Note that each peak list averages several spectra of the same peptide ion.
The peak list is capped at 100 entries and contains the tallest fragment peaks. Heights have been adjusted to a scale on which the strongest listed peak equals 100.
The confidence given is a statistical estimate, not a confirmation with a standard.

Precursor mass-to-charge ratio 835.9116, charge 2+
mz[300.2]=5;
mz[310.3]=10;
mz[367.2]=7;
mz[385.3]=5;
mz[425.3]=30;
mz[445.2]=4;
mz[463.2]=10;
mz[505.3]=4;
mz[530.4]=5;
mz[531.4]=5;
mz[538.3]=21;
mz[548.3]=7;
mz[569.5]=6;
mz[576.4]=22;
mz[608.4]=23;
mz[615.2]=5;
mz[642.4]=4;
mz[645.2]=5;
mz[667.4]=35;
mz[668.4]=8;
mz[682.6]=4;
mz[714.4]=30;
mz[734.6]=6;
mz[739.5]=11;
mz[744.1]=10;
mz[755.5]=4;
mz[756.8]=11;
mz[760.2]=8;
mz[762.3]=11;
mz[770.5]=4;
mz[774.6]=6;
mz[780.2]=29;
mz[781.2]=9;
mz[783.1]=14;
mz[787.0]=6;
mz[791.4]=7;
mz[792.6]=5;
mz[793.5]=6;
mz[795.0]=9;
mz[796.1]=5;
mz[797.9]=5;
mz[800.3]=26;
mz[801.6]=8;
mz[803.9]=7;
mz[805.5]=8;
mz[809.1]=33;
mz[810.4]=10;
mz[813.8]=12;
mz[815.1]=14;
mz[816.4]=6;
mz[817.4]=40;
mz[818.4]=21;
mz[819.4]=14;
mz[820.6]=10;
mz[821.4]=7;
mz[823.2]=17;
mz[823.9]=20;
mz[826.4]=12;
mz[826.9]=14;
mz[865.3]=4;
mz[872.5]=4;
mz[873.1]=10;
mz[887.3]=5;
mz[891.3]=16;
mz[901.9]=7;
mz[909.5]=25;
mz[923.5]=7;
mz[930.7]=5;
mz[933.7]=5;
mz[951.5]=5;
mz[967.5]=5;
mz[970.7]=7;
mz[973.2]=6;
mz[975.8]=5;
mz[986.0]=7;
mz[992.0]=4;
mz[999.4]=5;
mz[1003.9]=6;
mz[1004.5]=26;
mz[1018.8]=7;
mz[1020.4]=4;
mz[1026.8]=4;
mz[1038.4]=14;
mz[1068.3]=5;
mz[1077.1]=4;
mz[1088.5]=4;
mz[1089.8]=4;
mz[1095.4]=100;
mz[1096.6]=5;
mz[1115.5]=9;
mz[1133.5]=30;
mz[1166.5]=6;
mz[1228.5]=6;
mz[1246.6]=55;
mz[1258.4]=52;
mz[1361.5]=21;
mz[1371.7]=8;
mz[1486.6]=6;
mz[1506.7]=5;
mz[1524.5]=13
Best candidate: ALDLYGEEIEIDYK (confidence 99%)
Modifications: none | Intensity explained: 51% | Protein's organism: Schizosaccharomyces pombe
Peak annotations: 310.3 = y2, 425.3 = y3, 538.3 = y4, 667.4 = y5, 780.2 = y6, 909.5 = y7, 1038.4 = y8, 1095.4 = y9, 1258.4 = y10, 1371.7 = y11, 1486.6 = y12, 800.3 = y13(2+), 300.2 = b3, 576.4 = b5, 762.3 = b7, 891.3 = b8, 1004.5 = b9, 1133.5 = b10, 1246.6 = b11, 1361.5 = b12, 1524.5 = b13, 1020.4 = y8-18, 615.2 = b6-18, 1115.5 = b10-18, 1228.5 = b11-18, 1506.7 = b13-18, 385.3 = a4, 826.9 = precursor-18(2+), 668.4 = y5 13C, 781.2 = y6 13C, 1096.6 = y9 13C

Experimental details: Sample source (organism): Schizosaccharomyces pombe. Precursor fragmentation: CID. MS2 resolution: low (0.5 m/z tolerance).